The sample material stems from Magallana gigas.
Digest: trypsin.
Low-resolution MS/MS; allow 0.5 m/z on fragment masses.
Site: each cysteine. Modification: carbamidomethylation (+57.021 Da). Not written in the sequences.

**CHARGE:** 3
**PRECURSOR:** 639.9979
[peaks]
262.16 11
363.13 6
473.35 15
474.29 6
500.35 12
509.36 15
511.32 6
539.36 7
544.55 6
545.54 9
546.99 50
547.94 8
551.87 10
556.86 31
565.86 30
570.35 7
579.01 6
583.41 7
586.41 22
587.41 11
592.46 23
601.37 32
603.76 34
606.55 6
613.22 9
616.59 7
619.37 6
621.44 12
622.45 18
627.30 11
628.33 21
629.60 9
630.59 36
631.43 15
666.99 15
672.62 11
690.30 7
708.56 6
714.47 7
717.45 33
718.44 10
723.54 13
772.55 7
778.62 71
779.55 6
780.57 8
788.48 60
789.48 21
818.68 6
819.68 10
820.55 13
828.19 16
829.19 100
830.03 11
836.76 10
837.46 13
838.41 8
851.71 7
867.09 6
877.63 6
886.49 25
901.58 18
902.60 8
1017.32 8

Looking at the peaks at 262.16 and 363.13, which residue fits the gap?
Here the gap is 100.97, a match for threonine (T) with its residue mass of 101.05.

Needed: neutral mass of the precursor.
1916.972 Da, calculated as (m/z − 1.00728) × 3.

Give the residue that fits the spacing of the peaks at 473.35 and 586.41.
Gap 113.06: leucine or isoleucine (L/I), residue mass 113.08.

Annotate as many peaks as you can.
473.35: y4; 586.41: y5 +L; 717.45: y6 +M; 788.48: y7 +A; 901.58: y8 +L; 672.62: y12(2+); 778.62: y14(2+) +PD; 829.19: y15(2+) +T; 262.16: b2 +TC; 363.13: b3 +T; 690.30: b6 +PDD; 1017.32: b9 +KQA; 509.36: b9(2+); 565.86: b10(2+) +L; 601.37: b11(2+) +A; 666.99: b12(2+) +M; 723.54: b13(2+) +L; 780.57: b14(2+) +N; 886.49: b16(2+) +IV; 500.35: b9-H2O(2+); 556.86: b10-H2O(2+); 592.46: b11-H2O(2+); 714.47: b13-H2O(2+); 877.63: b16-H2O(2+); 474.29: y4+i; 587.41: y5+i; 718.44: y6+i; 789.48: y7+i; 902.60: y8+i

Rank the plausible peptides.
TCTPDDKQALAMLNIVK
Chance of being right: 99%

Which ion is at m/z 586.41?
m/z 586.41 is due to y5, that is, the last 5 residues (LNIVK), charge 1+.

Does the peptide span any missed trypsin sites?
1 found, after K7.

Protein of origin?
Metabotropic glutamate receptor 7 (CGI_10004207, K1PI60), residues 1092 to 1108; number of other genes with the same peptide: 2.

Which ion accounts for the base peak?
Ion: y15(2+). m/z: 829.19. Corresponds to the last 15 residues (TPDDKQALAMLNIVK), charge 2+.